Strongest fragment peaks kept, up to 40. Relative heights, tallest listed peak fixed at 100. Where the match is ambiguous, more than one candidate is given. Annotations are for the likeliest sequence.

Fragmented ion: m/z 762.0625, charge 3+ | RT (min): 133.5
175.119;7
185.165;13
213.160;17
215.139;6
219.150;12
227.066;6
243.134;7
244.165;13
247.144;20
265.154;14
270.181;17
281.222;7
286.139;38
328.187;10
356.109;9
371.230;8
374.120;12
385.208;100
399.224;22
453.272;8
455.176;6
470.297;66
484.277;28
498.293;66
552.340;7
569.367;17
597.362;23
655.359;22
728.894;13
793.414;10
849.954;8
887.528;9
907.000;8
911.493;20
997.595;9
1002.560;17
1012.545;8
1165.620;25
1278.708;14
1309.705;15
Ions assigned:
- 175.119: y1+ +R
- 911.493: y8+
- 1012.545: y9+ +T
- 1309.705: y12+ +PSL
- 655.359: y12++
- 728.894: y13++ +F
- 793.414: y14++ +E
- 849.954: y15++ +L
- 374.120: b3+ +EDE
- 227.066: b2-H2O+
- 356.109: b3-H2O+
- 455.176: b4-H2O+
Shortlist: {"EDEVLLEFPSLTPEKPLGDR": 0.90}
Modifications: none
Chemical formula: C102H162N24O35
Explained intensity: 18%
Backbone bonds with an ion: 8 of 19
From protein: Uncharacterized protein aq_820 (aq_820, O67001)
Neutral mass: 2283.166 Da
Order not shown by the fragments: E1-E3, V4-L5, P9-L11, P13-D19
Further peaks fit a co-eluting peptide: VFLYDTNLILASR [z=2] - b2+ 247.144, y8+ 887.528, y9+ 1002.560, y10+ 1165.620, y11+ 1278.708

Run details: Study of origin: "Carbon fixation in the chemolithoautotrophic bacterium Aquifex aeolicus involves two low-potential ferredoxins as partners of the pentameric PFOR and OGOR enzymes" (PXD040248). The sample analysed here came from Aquifex aeolicus. Sample conditions: strain: VF5; material: cells; medium: SME mineral medium with thiosulfate under H2/CO2; time: late exponential phase; extract: total protein extract (5% SDS), S-Trap digestion. The peptides come from proteins digested with trypsin. Instrument and fragmentation method: Q Exactive, HCD.